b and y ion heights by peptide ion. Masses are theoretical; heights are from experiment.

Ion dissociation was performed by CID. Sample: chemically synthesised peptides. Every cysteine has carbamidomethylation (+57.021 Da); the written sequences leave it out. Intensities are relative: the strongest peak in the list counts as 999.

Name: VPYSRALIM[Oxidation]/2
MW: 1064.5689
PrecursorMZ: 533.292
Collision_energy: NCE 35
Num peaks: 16
166.053 70 y_1
197.128 30 b_2
279.137 100 y_2
360.192 20 b_3
392.221 10 y_3
435.231 70 y_7^2+
450.769 40 b_8^2+
483.758 999 y_8^2+
603.325 20 b_5
619.360 20 y_5
674.362 20 b_6
706.392 80 y_6
787.446 140 b_7
869.455 190 y_7
900.530 190 b_8
966.508 40 y_8

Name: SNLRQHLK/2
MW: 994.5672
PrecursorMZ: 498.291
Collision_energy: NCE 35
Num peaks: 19
147.113 60 y_1
202.082 50 b_2
260.197 170 y_2
263.161 20 y_4^2+
300.167 20 b_5^2+
315.166 20 b_3
341.211 50 y_5^2+
368.696 569 b_6^2+
397.256 90 y_3
397.753 70 y_6^2+
425.238 999 b_7^2+
454.775 90 y_7^2+
471.267 200 b_4
525.314 40 y_4
599.326 90 b_5
681.415 80 y_5
736.385 829 b_6
794.500 30 y_6
849.469 649 b_7

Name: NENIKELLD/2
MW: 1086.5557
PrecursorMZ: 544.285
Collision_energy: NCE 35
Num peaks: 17
244.093 285 b_2
247.129 241 y_2
358.136 121 b_3
360.213 33 y_3
421.224 274 b_7^2+
422.742 132 y_7^2+
471.220 758 b_4
477.766 999 b_8^2+
487.264 121 y_8^2+
489.255 77 y_4
599.315 55 b_5
617.350 472 y_5
728.357 77 b_6
730.435 274 y_6
841.441 692 b_7
844.477 615 y_7
954.525 285 b_8

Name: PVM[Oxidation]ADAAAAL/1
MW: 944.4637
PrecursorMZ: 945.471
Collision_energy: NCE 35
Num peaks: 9
344.164 40 b_3
415.201 40 b_4
530.228 200 b_5
601.265 100 b_6
602.314 20 y_7
672.302 250 b_7
743.339 609 b_8
749.350 20 y_8
814.376 999 b_9

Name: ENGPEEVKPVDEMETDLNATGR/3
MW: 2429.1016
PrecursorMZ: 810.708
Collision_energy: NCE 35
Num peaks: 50
232.140 37 y_2
301.114 24 b_3
316.180 24 y_6^2+
333.188 207 y_3
398.167 37 b_4
404.225 256 y_4
424.217 37 y_8^2+
442.211 24 b_8^2+
488.738 37 y_9^2+
490.738 49 b_9^2+
518.268 682 y_5
527.210 24 b_5
540.272 12 b_10^2+
554.259 73 y_10^2+
597.786 37 b_11^2+
618.780 24 y_11^2+
631.352 512 y_6
656.252 61 b_6
662.307 85 b_12^2+
676.293 24 y_12^2+
725.828 49 y_13^2+
727.827 110 b_13^2+
746.379 609 y_7
755.321 158 b_7
774.354 341 y_14^2+
792.348 475 b_14^2+
838.401 390 y_15^2+
842.872 146 b_15^2+
847.427 999 y_8
883.416 146 b_8
887.936 183 y_16^2+
900.386 414 b_16^2+
952.457 122 y_17^2+
956.928 292 b_17^2+
976.469 585 y_9
980.468 24 b_9
1013.949 231 b_18^2+
1016.978 49 y_18^2+
1049.468 256 b_19^2+
1065.505 329 y_19^2+
1079.537 97 b_10
1094.015 390 y_20^2+
1099.992 341 b_20^2+
1107.510 134 y_10
1128.502 49 b_21^2+
1194.564 37 b_11
1236.552 61 y_11
1323.606 61 b_12
1351.579 24 y_12
1454.647 24 b_13

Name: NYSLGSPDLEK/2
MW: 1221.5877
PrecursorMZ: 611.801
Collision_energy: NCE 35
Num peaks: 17
276.155 20 y_2
278.114 250 b_2
365.146 130 b_3
389.239 20 y_3
473.248 10 y_9^2+
478.230 60 b_4
535.251 90 b_5
554.780 30 y_10^2+
601.319 180 y_5
622.283 40 b_6
688.351 220 y_6
745.373 999 y_7
834.363 40 b_8
858.457 320 y_8
945.489 599 y_9
947.447 50 b_9
1076.490 60 b_10